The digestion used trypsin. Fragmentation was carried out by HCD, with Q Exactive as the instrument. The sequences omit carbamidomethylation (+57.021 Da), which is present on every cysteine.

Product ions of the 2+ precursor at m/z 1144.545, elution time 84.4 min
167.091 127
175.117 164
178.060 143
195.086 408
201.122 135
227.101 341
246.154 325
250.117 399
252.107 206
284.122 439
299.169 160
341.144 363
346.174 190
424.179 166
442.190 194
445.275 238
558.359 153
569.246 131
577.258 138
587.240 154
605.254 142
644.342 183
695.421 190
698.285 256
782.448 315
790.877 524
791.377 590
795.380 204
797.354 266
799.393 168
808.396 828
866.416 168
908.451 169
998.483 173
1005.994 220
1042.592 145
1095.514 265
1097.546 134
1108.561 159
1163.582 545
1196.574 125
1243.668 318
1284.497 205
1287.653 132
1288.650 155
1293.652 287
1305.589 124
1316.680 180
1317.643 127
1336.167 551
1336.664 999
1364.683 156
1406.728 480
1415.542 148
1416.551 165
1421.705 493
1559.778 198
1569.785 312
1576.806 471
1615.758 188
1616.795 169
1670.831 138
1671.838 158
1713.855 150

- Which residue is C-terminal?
  Lysine, K.

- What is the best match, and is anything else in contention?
  NYPENTYYSNFISHLANIK
Confidence in the match: 0.90

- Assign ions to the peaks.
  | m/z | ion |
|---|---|
| 1406.728 | y12 |
| 250.117 | a2 |
| 1243.668 | y11 |
| 782.448 | y7 |
| 1569.785 | y13 |
| 445.275 | y4 |
| 1005.994 | y17++ |
| 695.421 | y6 |
| 1671.838 | y14 iso1 |
| 558.359 | y5 |
| 1042.592 | y9 |
| 1670.831 | y14 |

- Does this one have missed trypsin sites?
  Missed cleavages: none.